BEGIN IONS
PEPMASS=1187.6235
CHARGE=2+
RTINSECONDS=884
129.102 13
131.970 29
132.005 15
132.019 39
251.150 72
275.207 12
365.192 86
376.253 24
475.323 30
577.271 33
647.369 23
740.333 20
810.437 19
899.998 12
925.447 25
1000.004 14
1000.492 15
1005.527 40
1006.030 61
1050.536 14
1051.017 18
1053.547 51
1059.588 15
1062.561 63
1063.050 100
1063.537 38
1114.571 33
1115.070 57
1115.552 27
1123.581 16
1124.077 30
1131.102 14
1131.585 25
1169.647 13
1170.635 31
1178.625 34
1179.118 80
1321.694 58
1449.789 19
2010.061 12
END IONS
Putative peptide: LHNPDYGKKPSEVVYGDVTKK
Probability correct: 99%
Modified residues: none; Precursor error: -0.2 ppm; Bonds covered: 12 of 20; Species: Akkermansia muciniphila; Residues whose order the peaks leave open: L1-H2, P4-D5, G7-K8, P10-V14, G16-D17
Assignments: 275.207 = y2; 376.253 = y3; 475.323 = y4; 647.369 = y6; 810.437 = y7; 1321.694 = y12; 1449.789 = y13; 2010.061 = y18; 1005.527 = y18^2; 1062.561 = y19^2; 251.150 = b2; 365.192 = b3; 577.271 = b5; 740.333 = b6; 925.447 = b8; 1053.547 = b9; 1000.004 = b18^2; 1050.536 = b19^2; 1114.571 = b20^2; 129.102 = y1-H2O; 1178.625 = parent-H2O^2; 1179.118 = parent-NH3^2; 1006.030 = y18^2 iso1; 1115.070 = b20^2 iso1

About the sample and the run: The sample material stems from Akkermansia muciniphila ATCC BAA-835. Conditions of this sample: strain: MucT (ATCC BAA-835); material: cells; medium: basal medium; treatment: vehicle control; time: 21 h. Proteolysis: trypsin. Spectra from Orbitrap Exploris 480, fragmentation method HCD.